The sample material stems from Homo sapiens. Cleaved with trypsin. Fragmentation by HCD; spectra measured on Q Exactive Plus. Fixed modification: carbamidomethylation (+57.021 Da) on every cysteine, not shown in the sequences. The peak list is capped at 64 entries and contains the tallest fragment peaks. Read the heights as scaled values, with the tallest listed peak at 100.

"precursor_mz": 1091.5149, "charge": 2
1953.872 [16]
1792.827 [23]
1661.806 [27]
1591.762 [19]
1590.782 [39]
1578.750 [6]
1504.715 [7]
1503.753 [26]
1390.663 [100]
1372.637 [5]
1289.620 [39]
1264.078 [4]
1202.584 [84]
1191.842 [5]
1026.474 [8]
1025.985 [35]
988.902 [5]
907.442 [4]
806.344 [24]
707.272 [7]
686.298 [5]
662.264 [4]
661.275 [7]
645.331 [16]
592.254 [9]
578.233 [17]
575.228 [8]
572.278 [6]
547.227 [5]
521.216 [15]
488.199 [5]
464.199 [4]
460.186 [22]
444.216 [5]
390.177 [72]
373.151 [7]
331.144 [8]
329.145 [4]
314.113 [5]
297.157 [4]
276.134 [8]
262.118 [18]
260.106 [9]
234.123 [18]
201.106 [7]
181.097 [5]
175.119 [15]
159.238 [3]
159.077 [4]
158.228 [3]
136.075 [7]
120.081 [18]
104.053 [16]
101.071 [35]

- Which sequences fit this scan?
    NFQMASITSPSLVVECGGER 99%

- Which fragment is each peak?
  imm. Q	101.071
imm. M	104.053
imm. F	120.081
int(AS)	159.077
y1	175.119
a2	234.123
int(QM)	260.106
b2	262.118
int(FQ)	276.134
int(QMA)	331.144
b3-NH3	373.151
b3	390.177
b4	521.216
b5-NH3	575.228
y5	578.233
b5	592.254
b6-H2O	661.275
b6-NH3	662.264
y6	707.272
y7	806.344
y19-NH3++	1025.985
y11	1202.584
y12	1289.620
y13-H2O	1372.637
y13	1390.663
y14	1503.753
y15	1590.782
y16	1661.806

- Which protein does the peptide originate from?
  Myoferlin (MYOF, Q9NZM1), residues 1318 to 1337.

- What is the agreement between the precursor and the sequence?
  The theoretical value, m/z 1091.5170, yields a relative error of -1.9 ppm.